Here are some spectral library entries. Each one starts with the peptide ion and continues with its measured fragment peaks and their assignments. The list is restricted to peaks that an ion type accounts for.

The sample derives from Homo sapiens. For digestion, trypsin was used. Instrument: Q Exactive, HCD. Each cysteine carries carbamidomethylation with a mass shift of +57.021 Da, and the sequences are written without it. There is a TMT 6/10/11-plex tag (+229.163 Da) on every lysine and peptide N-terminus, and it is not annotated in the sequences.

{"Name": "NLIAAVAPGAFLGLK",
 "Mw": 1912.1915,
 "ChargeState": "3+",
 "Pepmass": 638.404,
 "msms": [[120.081,122,"F immonium"],[155.081,279,"internal PG"],[226.118,493,"internal APG"],[230.170,201,"whole tag"],[297.156,17,"internal APGA"],[316.219,12,"a1"],[344.213,106,"b1"],[373.186,134,"internal PGAF"],[376.275,404,"y1"],[429.301,76,"a2"],[457.297,289,"b2"],[486.270,15,"internal PGAFL"],[489.360,210,"y2"],[542.386,12,"a3"],[543.293,14,"internal PGAFLG"],[546.381,999,"y3"],[570.381,313,"b3"],[641.418,547,"b4"],[659.465,298,"y4"],[684.460,37,"a5"],[712.455,989,"b5"],[783.528,57,"a6"],[806.533,166,"y5"],[811.523,520,"b6"],[854.567,13,"a7"],[877.571,16,"y6"],[878.568,17,"y6 isotope"],[882.560,537,"b7"],[934.591,77,"y7"],[1031.646,161,"y8"],[1036.642,14,"b9"],[1107.672,36,"b10"]]}
P(correct): 0.99

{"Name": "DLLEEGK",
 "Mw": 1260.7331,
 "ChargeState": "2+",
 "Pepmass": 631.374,
 "msms": [[230.170,999,"whole tag"],[317.203,43,"a1"],[345.197,669,"b1"],[376.275,310,"y1"],[430.287,187,"a2"],[433.297,355,"y2"],[458.281,342,"b2"],[543.372,54,"a3"],[544.330,70,"y3-H2O"],[562.340,208,"y3"],[571.365,258,"b3"],[622.368,55,"precursor-H2O 2+"],[672.415,55,"a4"],[673.371,57,"y4-H2O"],[691.383,223,"y4"],[700.408,286,"b4"],[801.458,58,"a5"],[804.466,130,"y5"],[829.451,166,"b5"],[886.473,21,"b6"],[917.551,149,"y6"]]}
P(correct): 0.99

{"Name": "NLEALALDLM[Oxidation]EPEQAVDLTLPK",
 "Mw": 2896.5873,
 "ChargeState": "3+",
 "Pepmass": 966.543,
 "msms": [[227.102,26,"internal EP"],[230.170,201,"whole tag"],[300.155,29,"internal ALD"],[344.212,78,"b1"],[355.160,69,"internal PEQ"],[376.275,147,"y1"],[426.197,47,"internal PEQA"],[457.297,92,"b2"],[473.328,999,"y2"],[586.339,136,"b3"],[586.411,127,"y3"],[657.376,246,"b4"],[687.460,122,"y4"],[742.465,28,"a5"],[770.460,242,"b5"],[800.543,149,"y5"],[841.496,286,"b6"],[915.569,145,"y6"],[945.203,36,"precursor-CH4SO 3+"],[954.581,116,"b7"],[1014.639,104,"y7"],[1069.607,380,"b8"],[1085.681,66,"y8"],[1182.693,59,"b9"],[1394.774,46,"b11-CH4SO"],[1439.821,40,"y11"]]}
P(correct): 0.90